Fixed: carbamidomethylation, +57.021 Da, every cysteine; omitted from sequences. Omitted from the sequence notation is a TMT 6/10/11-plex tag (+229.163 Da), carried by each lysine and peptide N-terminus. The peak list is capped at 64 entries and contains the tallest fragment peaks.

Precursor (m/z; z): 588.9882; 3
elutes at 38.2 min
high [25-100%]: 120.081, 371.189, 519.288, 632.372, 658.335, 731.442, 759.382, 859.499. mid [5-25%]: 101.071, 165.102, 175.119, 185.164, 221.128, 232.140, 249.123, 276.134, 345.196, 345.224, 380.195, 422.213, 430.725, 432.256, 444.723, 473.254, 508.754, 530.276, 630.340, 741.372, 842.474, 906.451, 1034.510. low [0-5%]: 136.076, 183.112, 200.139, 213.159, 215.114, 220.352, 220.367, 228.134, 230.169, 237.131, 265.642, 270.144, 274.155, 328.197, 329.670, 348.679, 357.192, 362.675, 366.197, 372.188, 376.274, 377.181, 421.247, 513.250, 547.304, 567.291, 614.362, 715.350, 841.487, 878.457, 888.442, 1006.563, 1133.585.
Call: DQGQTFQVISSIGR
Chance of being right: 0.99
Molecular formula: C73[13C]4H126N21[15N]O25; Calculated monoisotopic mass: 1763.9369 Da; Precursor error: +3.3 ppm; Explained intensity: 80%; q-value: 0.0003; Source protein: Ancillary SecYEG translocon subunit (DQK91_13370, A0A6P1ZG37); Location: 142-155; Stretches of unproven order: none
Annotated peaks:
175.119	y1
232.140	y2
345.224	y3
432.256	y4
519.288	y5
632.372	y6
731.442	y7
859.499	y8
1006.563	y9
345.196	b1
473.254	b2
530.276	b3
658.335	b4
759.382	b5
906.451	b6
1034.510	b7
1133.585	b8
215.114	y2-NH3
328.197	y3-NH3
614.362	y6-H2O
841.487	y8-H2O
842.474	y8-NH3
421.247	y8-H2O 2+
513.250	b3-NH3
741.372	b5-H2O
888.442	b6-H2O
630.340	a4
878.457	a6
185.164	internal VI-CO
200.139	internal QV-CO
213.159	internal VI
221.128	internal TF-CO
228.134	internal QV
249.123	internal TF
276.134	internal FQ
377.181	internal QTF
101.071	imm Q
120.081	imm F
230.169	intact tag

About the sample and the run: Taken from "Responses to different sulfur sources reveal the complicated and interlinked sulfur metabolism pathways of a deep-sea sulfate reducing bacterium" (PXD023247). The sample was prepared from Oceanidesulfovibrio marinus. Experimental condition: run type: fraction series; strain: CS1; material: cells. The digesting enzyme was trypsin. Acquired on Q Exactive Plus with HCD.